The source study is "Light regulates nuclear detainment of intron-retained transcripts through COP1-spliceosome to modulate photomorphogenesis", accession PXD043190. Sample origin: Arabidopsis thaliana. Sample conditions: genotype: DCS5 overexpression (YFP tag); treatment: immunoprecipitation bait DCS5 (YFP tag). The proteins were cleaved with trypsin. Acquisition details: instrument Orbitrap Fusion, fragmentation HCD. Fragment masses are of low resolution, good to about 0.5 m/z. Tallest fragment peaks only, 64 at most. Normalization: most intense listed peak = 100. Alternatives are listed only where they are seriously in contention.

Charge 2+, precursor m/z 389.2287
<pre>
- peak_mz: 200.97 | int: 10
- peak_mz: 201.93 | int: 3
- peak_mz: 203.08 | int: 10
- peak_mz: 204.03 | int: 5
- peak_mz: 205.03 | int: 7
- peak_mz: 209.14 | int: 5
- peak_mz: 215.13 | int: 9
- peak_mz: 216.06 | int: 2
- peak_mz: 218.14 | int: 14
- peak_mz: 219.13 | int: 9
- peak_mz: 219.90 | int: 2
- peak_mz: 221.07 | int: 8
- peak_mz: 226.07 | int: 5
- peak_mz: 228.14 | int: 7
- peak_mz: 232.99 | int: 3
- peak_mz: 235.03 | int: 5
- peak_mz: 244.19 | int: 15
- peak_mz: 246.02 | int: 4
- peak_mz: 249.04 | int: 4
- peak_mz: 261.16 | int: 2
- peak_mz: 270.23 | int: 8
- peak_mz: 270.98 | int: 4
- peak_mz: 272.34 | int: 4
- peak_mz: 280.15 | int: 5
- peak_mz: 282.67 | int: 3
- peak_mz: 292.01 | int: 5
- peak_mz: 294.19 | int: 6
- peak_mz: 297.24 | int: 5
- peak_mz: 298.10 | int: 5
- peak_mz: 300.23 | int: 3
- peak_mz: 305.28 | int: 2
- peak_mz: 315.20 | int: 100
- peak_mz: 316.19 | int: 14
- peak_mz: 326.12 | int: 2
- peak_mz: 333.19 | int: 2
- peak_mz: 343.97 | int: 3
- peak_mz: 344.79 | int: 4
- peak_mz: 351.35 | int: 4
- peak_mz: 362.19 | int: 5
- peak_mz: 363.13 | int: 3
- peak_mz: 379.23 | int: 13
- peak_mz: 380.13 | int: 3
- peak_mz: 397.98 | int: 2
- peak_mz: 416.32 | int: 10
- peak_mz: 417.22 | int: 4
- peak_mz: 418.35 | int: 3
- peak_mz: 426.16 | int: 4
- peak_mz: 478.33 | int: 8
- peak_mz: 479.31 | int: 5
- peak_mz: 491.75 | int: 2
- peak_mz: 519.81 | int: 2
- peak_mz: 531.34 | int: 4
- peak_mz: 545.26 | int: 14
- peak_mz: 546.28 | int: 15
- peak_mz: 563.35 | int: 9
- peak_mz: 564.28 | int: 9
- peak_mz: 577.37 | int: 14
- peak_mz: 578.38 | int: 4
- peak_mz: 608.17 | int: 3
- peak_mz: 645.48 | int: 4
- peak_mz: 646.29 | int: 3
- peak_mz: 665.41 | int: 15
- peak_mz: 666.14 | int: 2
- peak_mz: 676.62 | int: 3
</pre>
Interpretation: TLFTPAK, 0.99
Modified residues: none | Elemental formula: C37H60N8O10 | Precursor mass error: -0.5 ppm | Intensity explained: 40% | Backbone bonds with an ion: 4 of 6 | Order not fixed by the main ion series: T1-L2, A6-K7
Peak annotations:
215.13: b2
218.14: y2
297.24: y3-H2O
315.20: y3
362.19: b3
416.32: y4
417.22: y4 13C
545.26: y5-H2O
546.28: y5-NH3
563.35: y5